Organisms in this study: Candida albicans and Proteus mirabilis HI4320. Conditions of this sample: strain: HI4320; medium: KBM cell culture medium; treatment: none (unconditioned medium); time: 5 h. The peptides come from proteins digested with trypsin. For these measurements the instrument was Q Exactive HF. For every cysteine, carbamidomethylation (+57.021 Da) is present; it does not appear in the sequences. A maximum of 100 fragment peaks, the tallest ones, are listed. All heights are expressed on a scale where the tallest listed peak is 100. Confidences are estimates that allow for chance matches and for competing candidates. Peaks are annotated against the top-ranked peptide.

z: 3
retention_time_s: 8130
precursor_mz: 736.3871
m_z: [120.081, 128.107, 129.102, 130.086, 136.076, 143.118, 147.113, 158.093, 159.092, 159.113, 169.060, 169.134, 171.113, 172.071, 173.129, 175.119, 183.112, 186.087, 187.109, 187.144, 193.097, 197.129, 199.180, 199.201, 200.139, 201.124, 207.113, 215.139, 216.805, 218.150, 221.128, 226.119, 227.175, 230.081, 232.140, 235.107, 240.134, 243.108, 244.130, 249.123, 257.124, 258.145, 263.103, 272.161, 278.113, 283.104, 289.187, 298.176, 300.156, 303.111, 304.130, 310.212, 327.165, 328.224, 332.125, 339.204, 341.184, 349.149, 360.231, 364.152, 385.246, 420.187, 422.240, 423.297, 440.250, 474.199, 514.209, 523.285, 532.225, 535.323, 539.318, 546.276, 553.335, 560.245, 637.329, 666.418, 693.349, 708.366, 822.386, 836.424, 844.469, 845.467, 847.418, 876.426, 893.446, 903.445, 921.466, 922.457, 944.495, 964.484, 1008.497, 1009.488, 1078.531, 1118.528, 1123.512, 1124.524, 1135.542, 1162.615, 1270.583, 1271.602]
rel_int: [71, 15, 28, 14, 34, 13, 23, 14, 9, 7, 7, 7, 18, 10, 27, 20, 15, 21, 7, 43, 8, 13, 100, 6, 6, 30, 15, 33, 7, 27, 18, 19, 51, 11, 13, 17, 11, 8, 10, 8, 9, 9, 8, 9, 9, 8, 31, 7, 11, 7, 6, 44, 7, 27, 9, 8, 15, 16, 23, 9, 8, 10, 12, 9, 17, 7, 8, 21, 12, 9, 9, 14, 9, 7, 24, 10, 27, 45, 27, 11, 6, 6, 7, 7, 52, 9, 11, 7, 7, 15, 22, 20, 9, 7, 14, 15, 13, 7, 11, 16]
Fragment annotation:
ion	m/z
a2	199.18
y9	893.45
b2	227.18
y7	708.37
b3-H2O	310.21
Imm-Y	136.08
y3	289.19
y2-NH3	201.12
y1-H2O	129.10
b3	328.22
y2	218.15
y6	637.33
y1	147.11
y5	523.29
internal GSV-H2O	226.12
internal ANY	349.15
y10	964.48
y1-NH3	130.09
y12	1135.54
y8	836.42
internal IGS-H2O	240.13
internal ANYA	420.19
b7-H2O	666.42
internal GSV	244.13
b4-H2O	423.30
y3-NH3	272.16
internal IGS	258.15
y11	1078.53
internal AGQ	257.12
internal GNA	243.11
internal ITIG	385.25
internal MGN	303.11
y9-NH3	876.43
y12-NH3	1118.53
y2-H2O	200.14
Peptide call: IITIGSVVGTMGNAGQANYAAAK
Match probability: 99%
Modifications: none
Molecular formula: C95H159N27O31S
Error: -1.0 ppm
Explained intensity: 46%
Protein's organism: Proteus mirabilis
Probable second peptide in the scan: VTFDSVEFWQGR, 2+, precursor 735.85. Ions: y1 175.12, y2 232.14, y4 546.28, y5 693.35, y6 822.39, y9 1123.51, y10 1270.58